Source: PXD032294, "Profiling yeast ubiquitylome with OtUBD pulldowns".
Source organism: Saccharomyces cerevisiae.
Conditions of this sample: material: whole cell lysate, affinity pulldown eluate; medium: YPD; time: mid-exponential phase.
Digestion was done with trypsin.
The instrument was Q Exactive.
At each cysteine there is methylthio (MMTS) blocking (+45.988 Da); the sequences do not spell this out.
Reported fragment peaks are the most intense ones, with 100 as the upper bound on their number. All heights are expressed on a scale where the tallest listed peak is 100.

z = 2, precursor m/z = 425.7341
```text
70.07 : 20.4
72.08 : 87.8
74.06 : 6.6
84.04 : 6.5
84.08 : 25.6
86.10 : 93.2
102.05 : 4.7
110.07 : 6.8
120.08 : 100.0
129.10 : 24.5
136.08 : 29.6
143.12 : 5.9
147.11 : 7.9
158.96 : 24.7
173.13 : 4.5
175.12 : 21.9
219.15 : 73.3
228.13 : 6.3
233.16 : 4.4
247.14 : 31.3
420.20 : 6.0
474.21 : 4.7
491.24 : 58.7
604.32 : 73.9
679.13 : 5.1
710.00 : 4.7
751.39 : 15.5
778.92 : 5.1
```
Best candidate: VFIAMNR (99%)
Modified residues: none; Theoretical neutral mass: 849.4531 Da; Explained intensity: 75%; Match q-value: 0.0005; From protein: Peroxisomal targeting signal receptor (PEX5, P35056); Residues: 584-590; Taxon: Saccharomyces cerevisiae
Marked peaks: y1 = 175.12, y3 = 420.20, y4 = 491.24, y5 = 604.32, y6 = 751.39, b2 = 247.14, y4-NH3 = 474.21, a2 = 219.15, immonium V = 72.08, immonium L/I = 86.10, immonium F = 120.08